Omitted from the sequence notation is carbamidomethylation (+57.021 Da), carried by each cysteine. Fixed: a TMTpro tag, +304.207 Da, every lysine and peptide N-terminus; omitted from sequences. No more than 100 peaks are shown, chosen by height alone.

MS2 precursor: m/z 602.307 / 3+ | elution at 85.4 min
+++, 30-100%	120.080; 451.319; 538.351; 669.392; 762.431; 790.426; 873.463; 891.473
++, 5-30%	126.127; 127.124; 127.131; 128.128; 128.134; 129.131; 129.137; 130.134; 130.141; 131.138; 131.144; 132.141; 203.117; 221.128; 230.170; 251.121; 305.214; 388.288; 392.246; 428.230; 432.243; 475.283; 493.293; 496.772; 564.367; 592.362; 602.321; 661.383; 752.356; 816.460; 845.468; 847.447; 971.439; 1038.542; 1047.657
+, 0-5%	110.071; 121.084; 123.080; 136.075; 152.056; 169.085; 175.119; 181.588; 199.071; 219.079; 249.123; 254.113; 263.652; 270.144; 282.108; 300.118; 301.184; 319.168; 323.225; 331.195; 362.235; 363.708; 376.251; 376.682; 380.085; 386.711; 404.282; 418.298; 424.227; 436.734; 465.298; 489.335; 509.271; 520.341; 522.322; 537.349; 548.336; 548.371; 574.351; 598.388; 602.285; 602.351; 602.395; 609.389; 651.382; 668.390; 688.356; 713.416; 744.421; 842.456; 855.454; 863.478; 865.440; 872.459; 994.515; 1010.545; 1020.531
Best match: STVS[+79.9663]ETFMSK, probability 0.99
Molecular formula: C63[13C]14H128N13[15N]4O27PS
Share of listed intensity explained: 66%
Bonds covered: 7 of 9
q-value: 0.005
Protein's organism: Mus musculus
Neutral mass: 1803.899 Da
Fragment annotation: 120.080 [imm. F] | 121.084 [imm. F M+1] | 126.127 [reporter] | 127.124 [reporter] | 127.131 [reporter] | 128.128 [reporter] | 128.134 [reporter] | 129.131 [reporter] | 129.137 [reporter] | 130.134 [reporter] | 130.141 [reporter] | 131.138 [reporter] | 131.144 [reporter] | 132.141 [reporter] | 219.079 [internal MS] | 221.128 [internal TF-CO] | 249.123 [internal TF] | 305.214 [cleaved tag] | 392.246 [b1+] | 451.319 [y1+] | 465.298 [a2+] | 475.283 [b2-H2O+] | 493.293 [b2+] | 520.341 [y2-H2O+] | 538.351 [y2+] | 564.367 [a3+] | 574.351 [b3-H2O+] | 592.362 [b3+] | 651.382 [y3-H2O+] | 661.383 [b4-H3PO4+] | 669.392 [y3+] | 790.426 [b5-H3PO4+] | 816.460 [y4+] | 891.473 [b6-H3PO4+] | 971.439 [b6-H2O+] | 1038.542 [b7-H3PO4+]

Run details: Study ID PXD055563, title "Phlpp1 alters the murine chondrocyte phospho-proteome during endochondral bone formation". Sample source (organism): Mus musculus. enzyme=trypsin. The measurements were made on Orbitrap Fusion Lumos.